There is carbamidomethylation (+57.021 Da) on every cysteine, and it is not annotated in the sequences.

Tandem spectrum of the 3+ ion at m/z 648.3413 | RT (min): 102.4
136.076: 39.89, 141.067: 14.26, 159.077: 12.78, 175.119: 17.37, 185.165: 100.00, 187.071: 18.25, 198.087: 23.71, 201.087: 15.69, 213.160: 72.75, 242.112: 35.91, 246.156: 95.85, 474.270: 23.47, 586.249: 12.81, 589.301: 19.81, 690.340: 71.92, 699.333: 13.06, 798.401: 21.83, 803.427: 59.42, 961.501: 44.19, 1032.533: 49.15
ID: LVAAGDAEAIASALTDIDAR
Probability: 99%
Close rivals: none found
PTMs: none
Calculated mass: 1942.0007 Da
Precursor error: +0.7 ppm
Explained intensity: 84%
Neutral mass: 1942.002 Da
Order not shown by the fragments: L1-V2, A3-A9, S12-A13, I17-D18
Ion assignments: internal AS-H2O 141.067, internal AS 159.077, y(1) 175.119, a(2) 185.165, internal DA 187.071, internal AE 201.087, b(2) 213.160, y(2) 246.156, y(4) 474.270, y(5) 589.301, y(6) 690.340, b(9) 798.401, y(7) 803.427, y(9) 961.501, y(10) 1032.533

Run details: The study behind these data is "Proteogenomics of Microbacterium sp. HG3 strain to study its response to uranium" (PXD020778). Organism(s): Microbacterium sp. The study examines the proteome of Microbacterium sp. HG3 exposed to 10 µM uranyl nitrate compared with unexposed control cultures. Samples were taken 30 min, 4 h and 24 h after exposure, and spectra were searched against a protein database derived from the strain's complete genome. The protein sample was treated with trypsin for digestion. Acquisition was done on Q Exactive HF.